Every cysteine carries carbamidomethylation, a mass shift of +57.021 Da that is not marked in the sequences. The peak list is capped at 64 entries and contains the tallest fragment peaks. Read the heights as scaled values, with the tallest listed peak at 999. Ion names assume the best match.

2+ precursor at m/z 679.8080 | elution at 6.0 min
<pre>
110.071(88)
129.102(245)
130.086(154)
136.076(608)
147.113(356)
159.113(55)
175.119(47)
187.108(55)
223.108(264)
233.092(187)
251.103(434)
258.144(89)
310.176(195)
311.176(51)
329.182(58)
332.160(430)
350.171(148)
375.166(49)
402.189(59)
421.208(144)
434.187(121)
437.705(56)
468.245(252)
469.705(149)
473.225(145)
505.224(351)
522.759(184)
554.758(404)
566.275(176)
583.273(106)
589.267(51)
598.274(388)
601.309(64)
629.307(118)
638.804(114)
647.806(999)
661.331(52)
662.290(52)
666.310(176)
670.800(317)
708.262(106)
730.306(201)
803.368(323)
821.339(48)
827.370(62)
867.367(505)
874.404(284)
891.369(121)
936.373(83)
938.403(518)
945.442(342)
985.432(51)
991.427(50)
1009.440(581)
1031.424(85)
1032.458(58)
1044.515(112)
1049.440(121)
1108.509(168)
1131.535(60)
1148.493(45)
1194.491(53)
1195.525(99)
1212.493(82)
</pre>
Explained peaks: 147.11 = y1 | 310.18 = y2 | 468.25 = y4 | 583.27 = y5 | 730.31 = y6 | 867.37 = y7 | 434.19 = y7++ | 938.40 = y8 | 469.71 = y8++ | 1009.44 = y9 | 505.22 = y9++ | 1108.51 = y10 | 554.76 = y10++ | 598.27 = y11++ | 251.10 = b2 | 350.17 = b3 | 421.21 = b4 | 629.31 = b6 | 891.37 = b8 | 1049.44 = b10 | 1212.49 = b11 | 129.10 = y1-H2O | 130.09 = y1-NH3 | 666.31 = y6-CH4SO | 803.37 = y7-CH4SO | 402.19 = y7-CH4SO++ | 874.40 = y8-CH4SO | 437.71 = y8-CH4SO++ | 945.44 = y9-CH4SO | 991.43 = y9-H2O | 473.23 = y9-CH4SO++ | 1044.52 = y10-CH4SO | 522.76 = y10-CH4SO++ | 566.28 = y11-CH4SO++ | 589.27 = y11-H2O++ | 233.09 = b2-H2O | 332.16 = b3-H2O | 827.37 = b8-CH4SO | 985.43 = b10-CH4SO | 1031.42 = b10-H2O | 1148.49 = b11-CH4SO | 1194.49 = b11-H2O | 223.11 = a2 | 601.31 = a6 | 647.81 = precursor-CH4SO++ | 670.80 = precursor-H2O++ | 159.11 = internal-SV-CO | 187.11 = internal-SV | 258.14 = internal-SVA | 329.18 = internal-SVAA | 110.07 = Imm-H | 136.08 = Imm-Y
Suggested sequence: YSVAAHM(+15.99)DGTYK - very strong
Precursor mass error: +3.1 ppm | Source protein: Transmembrane p24 trafficking protein 2 (TMED2, A0A8D3AEG9) | Protein positions: 80-91 | Species: Scophthalmus maximus | Order taken from the database: G9-T10

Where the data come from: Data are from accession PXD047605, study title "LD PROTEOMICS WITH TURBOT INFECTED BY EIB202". The biological source of the sample is Scophthalmus maximus. Protease: trypsin. Acquisition details: instrument Q Exactive HF, fragmentation HCD.